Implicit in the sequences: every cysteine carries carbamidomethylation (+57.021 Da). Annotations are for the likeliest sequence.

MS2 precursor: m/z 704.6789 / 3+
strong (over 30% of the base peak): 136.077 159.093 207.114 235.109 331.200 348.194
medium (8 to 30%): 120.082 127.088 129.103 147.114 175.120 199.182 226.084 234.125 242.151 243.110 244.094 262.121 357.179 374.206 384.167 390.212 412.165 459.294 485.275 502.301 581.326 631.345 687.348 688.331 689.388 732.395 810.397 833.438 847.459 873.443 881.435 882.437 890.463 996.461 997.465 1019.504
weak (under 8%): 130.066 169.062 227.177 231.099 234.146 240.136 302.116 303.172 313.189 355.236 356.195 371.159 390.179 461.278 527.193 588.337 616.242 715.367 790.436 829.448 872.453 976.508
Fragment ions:
120.08: Imm-F
129.10: y1-H2O+
136.08: Imm-Y
147.11: y1+
199.18: int LL-CO
207.11: a2+
226.08: int NE-H2O
227.18: int LL
231.10: int TE
234.13: int NF-CO
234.15: y2+
235.11: b2+
242.15: int LQ
243.11: int QN
244.09: int NE
262.12: int NF
313.19: y3-H2O+
331.20: y3+
348.19: b3+
355.24: int LLQ
356.20: int LQN
390.18: int QNF
461.28: b4+
485.28: y4-NH3+
502.30: y4+
631.35: y5+
715.37: y6-NH3+
732.40: y6+
833.44: y7+
872.45: y8-H2O+
873.44: y8-NH3+
890.46: y8+
1019.50: y9+
Putative IDs:
* AYLLQNFNEEGTTEK(carb)PSK - very likely
Modifications: carbamylation on K15
Chemical formula: C92H142N24O33
Error: -1.1 ppm
Explained intensity: 63%
Cleavages seen: 12 of 17
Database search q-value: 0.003
Residues the ladder does not order: A1-Y2, Q5-E9

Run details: Proteins were subjected to digestion with trypsin. Acquisition: HCD on Orbitrap Exploris 480.